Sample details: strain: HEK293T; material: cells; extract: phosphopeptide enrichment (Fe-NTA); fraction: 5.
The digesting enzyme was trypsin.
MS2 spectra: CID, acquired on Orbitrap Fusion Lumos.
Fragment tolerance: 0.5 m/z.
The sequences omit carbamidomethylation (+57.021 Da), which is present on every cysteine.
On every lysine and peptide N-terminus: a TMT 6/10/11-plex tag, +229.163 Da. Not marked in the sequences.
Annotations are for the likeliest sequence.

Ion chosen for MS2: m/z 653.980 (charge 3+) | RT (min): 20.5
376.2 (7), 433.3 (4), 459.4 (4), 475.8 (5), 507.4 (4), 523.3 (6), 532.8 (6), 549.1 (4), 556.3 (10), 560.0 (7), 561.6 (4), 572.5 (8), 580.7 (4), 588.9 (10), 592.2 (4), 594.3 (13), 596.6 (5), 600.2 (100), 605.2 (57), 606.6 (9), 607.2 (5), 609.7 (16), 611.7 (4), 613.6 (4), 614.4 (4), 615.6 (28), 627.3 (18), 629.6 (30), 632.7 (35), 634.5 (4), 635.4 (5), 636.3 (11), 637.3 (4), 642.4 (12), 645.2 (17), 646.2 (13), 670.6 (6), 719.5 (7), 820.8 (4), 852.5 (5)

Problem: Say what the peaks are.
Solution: y1 +K at 376.2; y3 +LM(ox) at 636.3; b5²⁺ at 475.8; b6²⁺ +N at 532.8; b5-H3PO4 at 852.5; y3 isotope at 637.3

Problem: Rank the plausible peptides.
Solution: RHS(ph)MENMELM(ox)K - 95%; else RHS(ph)MENM(ox)ELMK - 5%
The doubt is over which residue is modified.

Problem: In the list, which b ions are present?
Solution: b5 and b6.

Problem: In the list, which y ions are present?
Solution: y1 and y3.